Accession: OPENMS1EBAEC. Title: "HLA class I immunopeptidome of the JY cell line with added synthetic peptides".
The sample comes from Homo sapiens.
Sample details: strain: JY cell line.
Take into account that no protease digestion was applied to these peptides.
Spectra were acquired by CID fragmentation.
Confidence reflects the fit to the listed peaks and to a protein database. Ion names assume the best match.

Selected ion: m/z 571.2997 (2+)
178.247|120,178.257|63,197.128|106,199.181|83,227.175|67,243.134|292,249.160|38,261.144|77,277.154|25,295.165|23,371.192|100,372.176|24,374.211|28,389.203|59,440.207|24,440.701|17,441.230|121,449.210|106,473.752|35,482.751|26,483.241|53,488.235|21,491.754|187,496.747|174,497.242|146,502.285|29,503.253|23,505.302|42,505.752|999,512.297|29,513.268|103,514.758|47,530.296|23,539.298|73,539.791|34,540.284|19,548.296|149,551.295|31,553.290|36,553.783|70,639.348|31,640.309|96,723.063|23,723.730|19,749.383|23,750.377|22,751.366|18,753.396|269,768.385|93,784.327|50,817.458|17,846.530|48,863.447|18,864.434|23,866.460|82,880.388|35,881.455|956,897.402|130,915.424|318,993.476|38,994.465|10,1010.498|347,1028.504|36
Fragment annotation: 261.144 = y2; 389.203 = y3; 502.285 = y4; 639.348 = y5; 768.385 = y6; 915.424 = y7; 1028.504 = y8; 514.758 = y8++; 227.175 = b2; 374.211 = b3; 503.253 = b4; 640.309 = b5; 753.396 = b6; 881.455 = b7; 441.230 = b7++; 1010.498 = b8; 505.752 = b8++; 243.134 = y2-H2O; 371.192 = y3-H2O; 372.176 = y3-NH3; 750.377 = y6-H2O; 751.366 = y6-NH3; 449.210 = y7-H2O++; 817.458 = b7-CH4SO; 863.447 = b7-H2O; 864.434 = b7-NH3; 993.476 = b8-NH3; 496.747 = b8-H2O++; 497.242 = b8-NH3++; 199.181 = a2; 539.298 = prec-CH4SO++
Possible sequences:
1. LLM[Oxidation]EHIQEI, probability 99%
PTMs: oxidation on M3
Chemical formula: C50H84N12O16S
Precursor error: -0.0 ppm
Intensity explained: 74%
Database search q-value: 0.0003
Protein: CDK5 regulatory subunit-associated protein 2 (CDK5RAP2, Q96SN8)
Protein's organism: Homo sapiens
Measured neutral mass: 1140.585 Da